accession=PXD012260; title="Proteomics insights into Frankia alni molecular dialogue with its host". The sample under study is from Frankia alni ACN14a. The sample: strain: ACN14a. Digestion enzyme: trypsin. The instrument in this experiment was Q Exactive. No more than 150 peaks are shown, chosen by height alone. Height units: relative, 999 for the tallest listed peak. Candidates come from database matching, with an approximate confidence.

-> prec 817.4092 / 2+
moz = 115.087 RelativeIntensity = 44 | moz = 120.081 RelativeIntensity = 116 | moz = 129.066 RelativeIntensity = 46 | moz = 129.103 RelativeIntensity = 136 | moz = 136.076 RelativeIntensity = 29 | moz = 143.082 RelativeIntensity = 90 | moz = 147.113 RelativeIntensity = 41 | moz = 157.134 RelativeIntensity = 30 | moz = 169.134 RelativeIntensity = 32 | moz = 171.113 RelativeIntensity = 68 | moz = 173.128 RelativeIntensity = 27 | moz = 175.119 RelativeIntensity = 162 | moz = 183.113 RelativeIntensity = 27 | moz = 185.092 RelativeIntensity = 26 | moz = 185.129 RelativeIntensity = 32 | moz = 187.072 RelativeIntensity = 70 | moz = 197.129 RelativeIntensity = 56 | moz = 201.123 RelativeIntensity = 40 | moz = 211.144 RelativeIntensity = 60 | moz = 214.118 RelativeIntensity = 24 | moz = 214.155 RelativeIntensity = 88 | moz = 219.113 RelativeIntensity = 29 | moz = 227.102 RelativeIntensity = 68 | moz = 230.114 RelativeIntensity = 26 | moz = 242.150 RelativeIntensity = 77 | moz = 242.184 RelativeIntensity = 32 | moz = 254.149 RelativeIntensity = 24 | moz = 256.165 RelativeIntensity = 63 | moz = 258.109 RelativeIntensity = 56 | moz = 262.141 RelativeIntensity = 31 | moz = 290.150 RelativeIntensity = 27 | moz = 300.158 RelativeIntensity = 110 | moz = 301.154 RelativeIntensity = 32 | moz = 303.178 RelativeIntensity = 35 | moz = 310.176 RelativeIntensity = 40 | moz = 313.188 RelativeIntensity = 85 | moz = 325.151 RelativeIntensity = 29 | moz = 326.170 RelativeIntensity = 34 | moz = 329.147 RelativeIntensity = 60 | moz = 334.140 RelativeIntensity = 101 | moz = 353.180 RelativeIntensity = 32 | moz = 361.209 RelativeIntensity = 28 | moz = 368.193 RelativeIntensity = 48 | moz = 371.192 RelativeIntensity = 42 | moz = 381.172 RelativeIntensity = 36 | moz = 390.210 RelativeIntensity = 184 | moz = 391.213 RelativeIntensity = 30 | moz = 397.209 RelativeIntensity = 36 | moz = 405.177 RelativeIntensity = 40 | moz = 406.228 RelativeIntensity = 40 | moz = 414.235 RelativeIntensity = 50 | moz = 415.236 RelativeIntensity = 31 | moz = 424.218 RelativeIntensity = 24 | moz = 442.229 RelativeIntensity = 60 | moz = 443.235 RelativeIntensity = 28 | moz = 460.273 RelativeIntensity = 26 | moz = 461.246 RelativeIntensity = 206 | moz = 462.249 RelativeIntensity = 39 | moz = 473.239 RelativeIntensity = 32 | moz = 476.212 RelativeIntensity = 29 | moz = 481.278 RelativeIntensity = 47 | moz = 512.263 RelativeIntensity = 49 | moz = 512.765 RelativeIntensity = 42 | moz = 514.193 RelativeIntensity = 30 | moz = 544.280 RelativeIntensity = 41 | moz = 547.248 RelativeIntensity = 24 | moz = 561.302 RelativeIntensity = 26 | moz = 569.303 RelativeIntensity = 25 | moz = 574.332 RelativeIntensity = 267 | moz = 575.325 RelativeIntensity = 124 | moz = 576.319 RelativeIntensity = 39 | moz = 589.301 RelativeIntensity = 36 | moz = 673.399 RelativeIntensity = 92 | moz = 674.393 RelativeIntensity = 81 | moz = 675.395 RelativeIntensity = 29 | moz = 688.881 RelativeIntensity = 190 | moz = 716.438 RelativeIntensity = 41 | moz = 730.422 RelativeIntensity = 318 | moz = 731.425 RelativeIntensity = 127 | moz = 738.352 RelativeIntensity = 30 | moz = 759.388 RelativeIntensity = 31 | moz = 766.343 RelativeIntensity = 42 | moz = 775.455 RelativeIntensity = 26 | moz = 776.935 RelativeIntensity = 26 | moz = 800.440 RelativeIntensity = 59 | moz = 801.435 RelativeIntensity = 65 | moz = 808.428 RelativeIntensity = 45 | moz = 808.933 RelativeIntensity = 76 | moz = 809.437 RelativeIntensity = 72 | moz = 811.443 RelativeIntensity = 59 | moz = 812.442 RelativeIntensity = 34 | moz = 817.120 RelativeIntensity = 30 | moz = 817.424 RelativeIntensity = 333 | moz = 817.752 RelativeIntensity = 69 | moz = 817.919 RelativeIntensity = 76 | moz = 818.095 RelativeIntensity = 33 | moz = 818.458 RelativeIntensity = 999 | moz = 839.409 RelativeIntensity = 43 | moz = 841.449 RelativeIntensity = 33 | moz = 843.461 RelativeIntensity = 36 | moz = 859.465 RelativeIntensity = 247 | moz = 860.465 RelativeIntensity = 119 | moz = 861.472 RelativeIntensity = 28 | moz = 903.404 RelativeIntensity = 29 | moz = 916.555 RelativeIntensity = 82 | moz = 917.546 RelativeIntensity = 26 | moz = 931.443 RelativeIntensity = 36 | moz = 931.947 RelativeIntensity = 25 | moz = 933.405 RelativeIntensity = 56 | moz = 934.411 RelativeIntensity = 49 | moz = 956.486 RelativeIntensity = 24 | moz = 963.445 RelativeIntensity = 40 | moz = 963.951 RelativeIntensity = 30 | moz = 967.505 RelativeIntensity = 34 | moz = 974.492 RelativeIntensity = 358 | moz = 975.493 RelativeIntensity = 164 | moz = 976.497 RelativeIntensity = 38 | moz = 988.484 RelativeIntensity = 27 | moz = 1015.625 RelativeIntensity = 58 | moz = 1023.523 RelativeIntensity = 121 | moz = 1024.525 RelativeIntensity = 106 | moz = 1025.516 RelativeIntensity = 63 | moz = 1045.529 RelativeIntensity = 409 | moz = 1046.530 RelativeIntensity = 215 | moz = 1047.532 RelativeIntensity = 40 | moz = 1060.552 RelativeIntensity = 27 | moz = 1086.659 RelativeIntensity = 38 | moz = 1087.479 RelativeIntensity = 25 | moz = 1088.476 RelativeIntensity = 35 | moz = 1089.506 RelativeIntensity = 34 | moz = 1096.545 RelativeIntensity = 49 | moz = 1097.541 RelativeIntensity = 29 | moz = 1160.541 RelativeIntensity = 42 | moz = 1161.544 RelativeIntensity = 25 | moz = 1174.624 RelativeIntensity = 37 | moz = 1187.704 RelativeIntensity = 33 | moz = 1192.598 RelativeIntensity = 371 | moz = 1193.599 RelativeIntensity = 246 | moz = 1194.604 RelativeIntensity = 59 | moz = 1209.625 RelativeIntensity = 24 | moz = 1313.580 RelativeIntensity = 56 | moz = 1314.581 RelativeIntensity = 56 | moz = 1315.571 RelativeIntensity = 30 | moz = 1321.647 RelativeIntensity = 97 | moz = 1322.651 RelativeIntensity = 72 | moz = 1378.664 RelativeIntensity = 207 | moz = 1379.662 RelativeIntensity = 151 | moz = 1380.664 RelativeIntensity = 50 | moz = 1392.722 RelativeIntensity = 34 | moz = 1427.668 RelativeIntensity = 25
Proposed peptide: AALGEFADEGVLASQR
Probability correct: 99%
PTMs: none
Elemental formula: C70H112N20O25
Calculated mass: 1632.8107 Da
Backbone bonds with an ion: 14 of 15
Assigned peaks: 175.12 y1 +R | 303.18 y2 +Q | 390.21 y3 +S | 461.25 y4 +A | 574.33 y5 +L | 673.40 y6 +V | 730.42 y7 +G | 859.47 y8 +E | 974.49 y9 +D | 1045.53 y10 +A | 1192.60 y11 +F | 1321.65 y12 +E | 1378.66 y13 +G | 143.08 b2 +AA | 256.17 b3 +L | 313.19 b4 +G | 442.23 b5 +E | 589.30 b6 +F | 443.24 y4-H2O | 841.45 y8-H2O | 956.49 y9-H2O | 424.22 b5-H2O | 115.09 a2 | 414.24 a5 | 561.30 a6 | 157.13 internal-AL-CO | 171.11 internal-LG | 185.13 internal-AL | 187.07 internal-GE | 219.11 internal-FA | 242.15 internal-ALG | 300.16 internal-LGE | 334.14 internal-GEF | 371.19 internal-ALGE | 405.18 internal-GEFA | 120.08 imm F | 391.21 y3 isotope | 462.25 y4 isotope | 731.43 y7 isotope | 860.47 y8 isotope | 861.47 y8 2nd isotope | 975.49 y9 isotope | 976.50 y9 2nd isotope | 1046.53 y10 isotope | 1047.53 y10 2nd isotope | 1193.60 y11 isotope | 1194.60 y11 2nd isotope | 1322.65 y12 isotope | 1379.66 y13 isotope | 1380.66 y13 2nd isotope